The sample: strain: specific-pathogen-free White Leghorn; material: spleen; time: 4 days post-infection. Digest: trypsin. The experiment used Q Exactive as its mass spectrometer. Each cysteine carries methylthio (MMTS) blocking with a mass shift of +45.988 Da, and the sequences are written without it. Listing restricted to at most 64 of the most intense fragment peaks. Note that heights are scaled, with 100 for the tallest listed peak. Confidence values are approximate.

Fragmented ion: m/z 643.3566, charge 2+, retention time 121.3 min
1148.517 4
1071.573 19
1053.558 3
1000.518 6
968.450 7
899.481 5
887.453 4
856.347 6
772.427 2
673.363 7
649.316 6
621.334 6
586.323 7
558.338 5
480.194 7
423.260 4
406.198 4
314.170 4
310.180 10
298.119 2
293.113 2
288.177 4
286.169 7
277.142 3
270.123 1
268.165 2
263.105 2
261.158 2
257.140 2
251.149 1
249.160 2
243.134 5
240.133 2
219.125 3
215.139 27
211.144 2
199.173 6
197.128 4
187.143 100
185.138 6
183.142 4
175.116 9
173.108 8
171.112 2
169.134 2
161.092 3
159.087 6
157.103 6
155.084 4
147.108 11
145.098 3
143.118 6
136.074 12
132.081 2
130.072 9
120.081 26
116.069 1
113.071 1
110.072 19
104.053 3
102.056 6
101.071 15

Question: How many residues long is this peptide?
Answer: 11 amino acid residues.

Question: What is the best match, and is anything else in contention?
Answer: TIATALEYIYK
Match probability: 99%
Alternatives: none close

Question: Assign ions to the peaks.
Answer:
| m/z | ion |
|---|---|
| 102.056 | immonium E |
| 136.074 | immonium Y |
| 187.143 | a2 |
| 197.128 | b2-H2O |
| 215.139 | b2 |
| 243.134 | int LE |
| 268.165 | b3-H2O |
| 293.113 | int EY |
| 310.180 | y2 |
| 314.170 | int ALE |
| 406.198 | int LEY |
| 423.260 | y3 |
| 586.323 | y4 |
| 899.481 | y7 |
| 1053.558 | y9-H2O |
| 1071.573 | y9 |

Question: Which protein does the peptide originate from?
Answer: Biogenesis of lysosome-related organelles complex 1 subunit 1 (BLOC1S1, A0A3Q3B116), residues 107 to 117.

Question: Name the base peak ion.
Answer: The ion a2 accounts for m/z 187.143: the first 2 residues (TI), charge 1+, minus CO.